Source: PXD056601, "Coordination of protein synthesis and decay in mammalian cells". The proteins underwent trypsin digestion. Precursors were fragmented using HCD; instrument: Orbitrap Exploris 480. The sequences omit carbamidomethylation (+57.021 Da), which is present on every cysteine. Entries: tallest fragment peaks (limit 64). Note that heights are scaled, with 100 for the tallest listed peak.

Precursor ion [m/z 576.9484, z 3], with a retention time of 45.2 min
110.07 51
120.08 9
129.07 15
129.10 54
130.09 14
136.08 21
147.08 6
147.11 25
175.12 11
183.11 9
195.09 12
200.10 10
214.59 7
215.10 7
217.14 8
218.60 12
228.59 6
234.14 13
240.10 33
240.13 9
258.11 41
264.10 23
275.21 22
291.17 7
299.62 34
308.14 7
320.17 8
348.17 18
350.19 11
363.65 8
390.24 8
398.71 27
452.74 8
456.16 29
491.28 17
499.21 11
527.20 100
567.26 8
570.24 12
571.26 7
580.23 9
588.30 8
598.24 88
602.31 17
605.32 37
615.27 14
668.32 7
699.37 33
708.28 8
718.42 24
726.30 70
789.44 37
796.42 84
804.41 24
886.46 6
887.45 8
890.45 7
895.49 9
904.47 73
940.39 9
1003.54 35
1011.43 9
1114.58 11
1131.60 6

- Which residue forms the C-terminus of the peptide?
  Lysine (K)

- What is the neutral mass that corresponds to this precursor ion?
  From (m/z − 1.00728) × 3 we get 1727.823 Da.

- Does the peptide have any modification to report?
  No, none to report.

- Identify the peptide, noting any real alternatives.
  HGTCAAQVDALNSEKK
Confidence: confident, 99%

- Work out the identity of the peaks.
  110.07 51 immonium H
120.08 9 ?
129.07 15 ?
129.10 54 y_1-H2O
130.09 14 y_1-NH3
136.08 21 ?
147.08 6 ?
147.11 25 y_1
175.12 11 ?
183.11 9 ?
195.09 12 b_2
200.10 10 int. AQ
214.59 7 ?
215.10 7 int. VD
217.14 8 ?
218.60 12 ?
228.59 6 b_4++
234.14 13 ?
240.10 33 ?
240.13 9 ?
258.11 41 ?
264.10 23 b_5++
275.21 22 y_2
291.17 7 ?
299.62 34 b_6++
308.14 7 ?
320.17 8 ?
348.17 18 ?
350.19 11 ?
363.65 8 b_7++
390.24 8 ?
398.71 27 ?
452.74 8 y_8++
456.16 29 b_4
491.28 17 y_4
499.21 11 a_5
527.20 100 b_5
567.26 8 ?
570.24 12 a_6
571.26 7 ?
580.23 9 b_6-H2O
588.30 8 y_5-NH3
598.24 88 b_6
602.31 17 ?
605.32 37 y_5
615.27 14 ?
668.32 7 ?
699.37 33 ?
708.28 8 b_7-H2O
718.42 24 ?
726.30 70 b_7
789.44 37 y_7
796.42 84 ?
804.41 24 ?
886.46 6 y_8-H2O
887.45 8 ?
890.45 7 ?
895.49 9 ?
904.47 73 y_8
940.39 9 b_9
1003.54 35 y_9
1011.43 9 b_10
1114.58 11 y_10-NH3
1131.60 6 y_10